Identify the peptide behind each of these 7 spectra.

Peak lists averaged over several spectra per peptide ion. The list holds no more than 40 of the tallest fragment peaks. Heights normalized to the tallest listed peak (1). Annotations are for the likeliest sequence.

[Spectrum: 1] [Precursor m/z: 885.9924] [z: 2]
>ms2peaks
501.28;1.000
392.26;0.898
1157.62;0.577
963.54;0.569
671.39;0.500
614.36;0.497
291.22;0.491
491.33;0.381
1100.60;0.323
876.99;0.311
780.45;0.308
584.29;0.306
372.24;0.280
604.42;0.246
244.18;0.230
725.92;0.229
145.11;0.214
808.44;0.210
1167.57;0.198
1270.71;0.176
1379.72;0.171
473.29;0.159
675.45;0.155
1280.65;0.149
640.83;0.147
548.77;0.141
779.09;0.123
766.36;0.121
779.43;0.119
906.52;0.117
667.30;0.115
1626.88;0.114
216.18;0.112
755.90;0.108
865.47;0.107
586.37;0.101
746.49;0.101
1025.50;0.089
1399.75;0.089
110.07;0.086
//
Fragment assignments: y1 +K[+144.1021] 291.22, y2 +T 392.26, y3 +V 491.33, y4 +L 604.42, y5 +A 675.45, y6 +A 746.49, y7 +C[+57.0215] 906.52, y8 +G 963.54, y9 +H 1100.60, y10 +G 1157.62, y11 +L 1270.71, y12 +E 1399.75, b1 +[+144.1021]-V 244.18, b2 +Q 372.24, b3 +E 501.28, b4 +L 614.36, b5 +G 671.39, b6 +H 808.44, b7 +G 865.47, b8 +C[+57.0215] 1025.50, b9^2+ +A 548.77, b10 +A 1167.57, b10^2+ 584.29, b11 +L 1280.65, b11^2+ 640.83, b12 +V 1379.72, y13-NH3^2+ 755.90, a1 216.18, a3 473.29, a4 586.37, a6 780.45, prec-H2O^2+ 876.99, immonium H 110.07, whole tag 145.11
Candidates:
- [+144.1021]-VQELGHGC[+57.0215]AALVTK[+144.1021] (confidence 99%)

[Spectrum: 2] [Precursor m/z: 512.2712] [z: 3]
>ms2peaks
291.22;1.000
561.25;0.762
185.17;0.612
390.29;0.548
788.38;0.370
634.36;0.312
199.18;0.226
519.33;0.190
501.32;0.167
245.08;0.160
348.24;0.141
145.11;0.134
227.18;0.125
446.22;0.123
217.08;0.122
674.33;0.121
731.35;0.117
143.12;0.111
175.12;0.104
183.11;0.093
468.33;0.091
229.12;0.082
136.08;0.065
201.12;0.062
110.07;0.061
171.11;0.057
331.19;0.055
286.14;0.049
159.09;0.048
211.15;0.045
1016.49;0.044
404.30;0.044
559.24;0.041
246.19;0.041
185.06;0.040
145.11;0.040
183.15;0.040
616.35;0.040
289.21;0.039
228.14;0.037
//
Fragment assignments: y1 +K[+144.1021] 291.22, y2 +V 390.29, y3 +E 519.33, y4 +D 634.36, b1 +[+144.1021]-W 331.19, b2 +D 446.22, b3 +D 561.25, b4 +I 674.33, b5 +G 731.35, b6 +G 788.38, b8 +LD 1016.49, y3-H2O 501.32, y4-H2O 616.35, int(IG-CO) 143.12, int(IG) 171.11, int(DI-CO) 201.12, int(DE-CO) 217.08, int(IGG) 228.14, int(DI) 229.12, int(DE) 245.08, int(DIG) 286.14, immonium W 159.09, whole tag 145.11
Candidates:
- [+144.1021]-WDDIGGLDEVK[+144.1021] (confidence 99%)

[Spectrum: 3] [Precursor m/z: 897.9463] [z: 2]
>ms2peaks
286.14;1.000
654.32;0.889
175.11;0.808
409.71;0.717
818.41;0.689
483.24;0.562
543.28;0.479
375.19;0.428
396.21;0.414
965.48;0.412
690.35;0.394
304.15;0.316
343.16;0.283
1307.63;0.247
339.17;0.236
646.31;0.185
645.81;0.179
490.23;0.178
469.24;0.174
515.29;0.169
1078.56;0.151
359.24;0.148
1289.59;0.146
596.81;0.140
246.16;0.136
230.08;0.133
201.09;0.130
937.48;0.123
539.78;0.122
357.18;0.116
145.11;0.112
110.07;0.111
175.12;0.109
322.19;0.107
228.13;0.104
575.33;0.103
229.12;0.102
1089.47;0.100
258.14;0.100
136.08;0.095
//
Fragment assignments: y1 +R 175.12, y2 +F 322.19, y8 1089.47, y10 +SL 1289.59, b1 +[+144.1021]-T 246.16, b2 +L 359.24, b4-H2O 575.33, immonium Y 136.08, whole tag 145.11
Candidates:
- [+144.1021]-TLFSLMQYSEEFR (confidence 90%)

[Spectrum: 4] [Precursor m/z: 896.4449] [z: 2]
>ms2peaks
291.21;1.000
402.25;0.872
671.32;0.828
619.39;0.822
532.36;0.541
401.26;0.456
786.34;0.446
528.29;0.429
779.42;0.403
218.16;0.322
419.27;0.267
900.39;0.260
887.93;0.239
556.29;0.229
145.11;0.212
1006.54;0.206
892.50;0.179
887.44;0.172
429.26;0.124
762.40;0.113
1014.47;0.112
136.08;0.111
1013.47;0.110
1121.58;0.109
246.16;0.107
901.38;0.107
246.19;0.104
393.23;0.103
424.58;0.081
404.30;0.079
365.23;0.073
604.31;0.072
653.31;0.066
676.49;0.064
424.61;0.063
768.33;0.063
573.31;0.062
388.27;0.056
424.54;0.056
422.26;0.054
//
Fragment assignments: y1 +K[+144.1021] 291.21, y2 +Q 419.27, y3 +L 532.36, y4 +S 619.39, y5 +C[+57.0215] 779.42, y6 +L 892.50, y7 +N 1006.54, y8 +D 1121.58, b1 +[+144.1021]-T 246.16, b2 +F 393.23, b3 +Y 556.29, b4 +D 671.32, b5 +D 786.34, b6 +N 900.39, b7 +L 1013.47, y2-H2O 401.26, y2-NH3 402.25, y5-NH3 762.40, b4-H2O 653.31, b5-H2O 768.33, a1 218.16, a2 365.23, a3 528.29, prec-H2O^2+ 887.44, prec-NH3^2+ 887.93, immonium Y 136.08, whole tag 145.11, b6 iso1 901.38, b7 iso1 1014.47
Candidates:
- [+144.1021]-TFYDDNLC[+57.0215]SLQK[+144.1021] (confidence 99%)

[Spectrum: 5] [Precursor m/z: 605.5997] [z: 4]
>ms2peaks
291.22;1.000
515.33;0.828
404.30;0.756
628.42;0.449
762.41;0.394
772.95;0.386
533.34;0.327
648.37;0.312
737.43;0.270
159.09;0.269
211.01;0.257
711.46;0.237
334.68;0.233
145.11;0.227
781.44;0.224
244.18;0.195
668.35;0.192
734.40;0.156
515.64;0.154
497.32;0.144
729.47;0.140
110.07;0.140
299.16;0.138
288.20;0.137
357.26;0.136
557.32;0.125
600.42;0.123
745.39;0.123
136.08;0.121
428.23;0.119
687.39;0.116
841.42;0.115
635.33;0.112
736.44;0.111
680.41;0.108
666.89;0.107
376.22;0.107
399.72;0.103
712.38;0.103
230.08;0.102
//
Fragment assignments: y1 +K[+144.1021] 291.22, y2 +I 404.30, y3 +E 533.34, y4 +D 648.37, y5 +N 762.41, y9^2+ 666.89, y11^2+ +TQ 781.44, b1 +[+144.1021]-V 244.18, b2 +I 357.26, b4 +TG 515.33, b5 +L 628.42, b6 +T 729.47, b10^2+ 680.41, b11^2+ +N 737.43, b12^2+ +A 772.95, y5-NH3 745.39, b4-H2O 497.32, b6-H2O 711.46, a5 600.42, int(ND) 230.08, whole tag 145.11
Candidates:
- [+144.1021]-VITGLTETQK[+144.1021]NALNDEIK[+144.1021] (confidence 99%)

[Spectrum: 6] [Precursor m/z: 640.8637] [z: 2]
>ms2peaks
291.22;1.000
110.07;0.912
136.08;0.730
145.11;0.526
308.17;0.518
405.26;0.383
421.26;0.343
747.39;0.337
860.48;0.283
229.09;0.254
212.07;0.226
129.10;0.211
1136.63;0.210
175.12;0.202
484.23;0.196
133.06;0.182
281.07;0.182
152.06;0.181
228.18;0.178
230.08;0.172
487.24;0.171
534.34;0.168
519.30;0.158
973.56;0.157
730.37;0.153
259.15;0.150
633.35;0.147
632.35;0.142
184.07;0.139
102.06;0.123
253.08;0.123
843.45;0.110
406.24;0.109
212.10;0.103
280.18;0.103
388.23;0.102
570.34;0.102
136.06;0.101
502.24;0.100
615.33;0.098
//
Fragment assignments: y1 +K[+144.1021] 291.22, y2 +N 405.26, y3 +N 519.30, y4 +N 633.35, y5 +N 747.39, y6 +I 860.48, y7 +I 973.56, b1 +[+144.1021]-Y 308.17, b2 +I 421.26, b3 +I 534.34, y2-NH3 388.23, y5-NH3 730.37, y6-NH3 843.45, a1 280.18, prec-NH3^2+ 632.35, int(NN) 229.09, immonium Y 136.08, whole tag 145.11
Candidates:
- [+144.1021]-YIINNNNK[+144.1021] (confidence 99%)

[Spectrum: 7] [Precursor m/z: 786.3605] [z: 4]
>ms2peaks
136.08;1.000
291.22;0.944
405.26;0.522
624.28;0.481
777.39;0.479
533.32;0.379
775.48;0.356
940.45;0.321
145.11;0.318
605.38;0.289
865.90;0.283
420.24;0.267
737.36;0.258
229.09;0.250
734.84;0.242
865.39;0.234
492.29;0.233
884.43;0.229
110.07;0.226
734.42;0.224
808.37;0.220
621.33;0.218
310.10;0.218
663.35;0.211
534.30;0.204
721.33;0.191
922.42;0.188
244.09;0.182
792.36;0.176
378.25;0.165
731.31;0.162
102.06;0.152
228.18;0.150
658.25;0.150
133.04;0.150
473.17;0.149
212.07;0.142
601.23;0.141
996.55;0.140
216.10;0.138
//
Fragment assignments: y1 +K[+144.1021] 291.22, y2 +N 405.26, y4 +EE 663.35, y5 +N 777.39, y6 +Y 940.45, b4 624.28, b5 +L 737.36, b6 +F 884.43, int(NE-CO) 216.10, int(NN) 229.09, int(NE) 244.09, immonium E 102.06, immonium H 110.07, immonium C(cam) 133.04, immonium Y 136.08, whole tag 145.11
Candidates:
- [+144.1021]-YSNDLFFHQNGFNNC[+57.0215]SLYNEENK[+144.1021] (confidence 90%)

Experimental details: The sample material stems from Plasmodium falciparum. Fragmentation was done with HCD.